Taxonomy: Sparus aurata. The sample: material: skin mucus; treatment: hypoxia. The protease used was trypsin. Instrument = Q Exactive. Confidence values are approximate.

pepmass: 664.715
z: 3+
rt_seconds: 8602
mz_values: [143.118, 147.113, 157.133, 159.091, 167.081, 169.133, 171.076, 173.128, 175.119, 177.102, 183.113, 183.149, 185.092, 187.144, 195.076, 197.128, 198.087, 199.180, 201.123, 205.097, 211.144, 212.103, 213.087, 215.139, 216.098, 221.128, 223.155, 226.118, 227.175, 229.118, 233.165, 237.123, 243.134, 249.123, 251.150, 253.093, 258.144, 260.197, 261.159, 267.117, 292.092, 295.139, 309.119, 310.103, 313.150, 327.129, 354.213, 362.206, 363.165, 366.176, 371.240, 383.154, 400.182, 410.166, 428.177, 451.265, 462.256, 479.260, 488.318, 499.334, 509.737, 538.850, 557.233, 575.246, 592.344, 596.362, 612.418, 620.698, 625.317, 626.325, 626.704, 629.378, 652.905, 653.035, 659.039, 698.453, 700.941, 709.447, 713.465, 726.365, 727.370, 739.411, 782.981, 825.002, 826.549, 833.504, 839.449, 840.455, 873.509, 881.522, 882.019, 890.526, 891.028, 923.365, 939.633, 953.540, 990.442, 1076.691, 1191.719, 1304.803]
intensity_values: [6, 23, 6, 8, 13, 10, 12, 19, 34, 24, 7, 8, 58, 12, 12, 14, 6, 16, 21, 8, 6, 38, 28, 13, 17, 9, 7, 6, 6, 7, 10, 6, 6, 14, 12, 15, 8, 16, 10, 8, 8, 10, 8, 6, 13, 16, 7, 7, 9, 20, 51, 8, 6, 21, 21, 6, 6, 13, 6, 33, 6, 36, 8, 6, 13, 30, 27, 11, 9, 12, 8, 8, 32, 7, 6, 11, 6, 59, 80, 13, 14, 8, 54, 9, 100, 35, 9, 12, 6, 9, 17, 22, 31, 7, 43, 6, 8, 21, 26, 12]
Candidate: DPNTFLIDHLLTLKPVR
How sure: 99%
Formula: C92H150N24O25; Calculated mass: 1991.1204 Da; Cleavages seen: 14 of 16; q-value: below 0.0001; Protein: Eukaryotic translation initiation factor 3 subunit M (EIF3M, A0A671VKU3); Measured neutral mass: 1991.123 Da; Stretches of unproven order: D1-P2, P15-V16
Fragment annotation: 826.55 = y7; 713.47 = y6; 709.45 = y12++; 185.09 = a2; 782.98 = y13++; 371.24 = y3; 939.63 = y8; 212.10 = internal-PN; 538.85 = y9++; 833.50 = y14++; 175.12 = y1; 499.33 = y4; 652.91 = y11++; 891.03 = y15++ isotope; 596.36 = y10++; 213.09 = b2; 612.42 = y5; 1191.72 = y10; 890.53 = y15++; 428.18 = b4; 201.12 = internal-ID-CO; 1076.69 = y9; 410.17 = b4-H2O; 366.18 = internal-IDH; 882.02 = y15-NH3++; 216.10 = internal-NT; 327.13 = b3; 199.18 = internal-LI-CO; 253.09 = internal-DH; 197.13 = internal-PV; 249.12 = internal-TF; 479.26 = internal-LIDH; 313.15 = internal-PNT; 215.14 = internal-LT; 195.08 = b2-H2O; 187.14 = internal-LT-CO; 1304.80 = y11; 251.15 = internal-HL; 169.13 = internal-PV-CO; 295.14 = internal-PNT-H2O; 233.17 = internal-FL-CO; 261.16 = internal-FL; 881.52 = y15-H2O++; 221.13 = internal-TF-CO; 363.17 = internal-NTF; 557.23 = b5-H2O; 309.12 = b3-H2O; 362.21 = internal-TFL; 229.12 = internal-ID; 354.21 = y3-NH3; 223.16 = internal-HL-CO; 575.25 = b5; 659.04 = p-NH3+++; 227.18 = internal-LI; 400.18 = a4; 310.10 = b3-NH3; 198.09 = internal-NT-H2O